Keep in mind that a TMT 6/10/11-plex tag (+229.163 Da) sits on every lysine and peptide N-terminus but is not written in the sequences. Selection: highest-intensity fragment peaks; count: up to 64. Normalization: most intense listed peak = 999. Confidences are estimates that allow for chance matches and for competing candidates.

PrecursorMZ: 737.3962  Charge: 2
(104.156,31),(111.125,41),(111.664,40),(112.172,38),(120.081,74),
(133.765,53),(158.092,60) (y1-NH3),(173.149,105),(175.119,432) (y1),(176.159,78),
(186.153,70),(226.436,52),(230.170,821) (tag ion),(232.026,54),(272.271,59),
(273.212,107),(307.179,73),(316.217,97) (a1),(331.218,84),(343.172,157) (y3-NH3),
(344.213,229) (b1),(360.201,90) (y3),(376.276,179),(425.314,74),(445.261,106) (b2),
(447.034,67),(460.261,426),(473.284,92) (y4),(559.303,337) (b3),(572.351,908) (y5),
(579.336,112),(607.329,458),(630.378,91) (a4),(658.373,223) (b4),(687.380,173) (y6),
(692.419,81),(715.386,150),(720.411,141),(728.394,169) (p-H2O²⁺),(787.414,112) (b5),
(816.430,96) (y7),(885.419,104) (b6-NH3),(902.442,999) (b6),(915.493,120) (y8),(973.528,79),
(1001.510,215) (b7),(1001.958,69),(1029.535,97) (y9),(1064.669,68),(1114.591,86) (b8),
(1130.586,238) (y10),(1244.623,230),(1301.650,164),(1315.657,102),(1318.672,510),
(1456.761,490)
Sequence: NTNVEDVLNAR, 99%
Modifications: only the fixed ones
Chemical formula: C58[13C]4H105N18[15N]O22
Monoisotopic mass: 1472.7786 Da
Error: -0.5 ppm
Intensity explained: 58%
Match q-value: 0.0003

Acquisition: In terms of species, the sample is from Canis lupus familiaris. The proteins underwent trypsin digestion. MS/MS acquired on Orbitrap Fusion Lumos.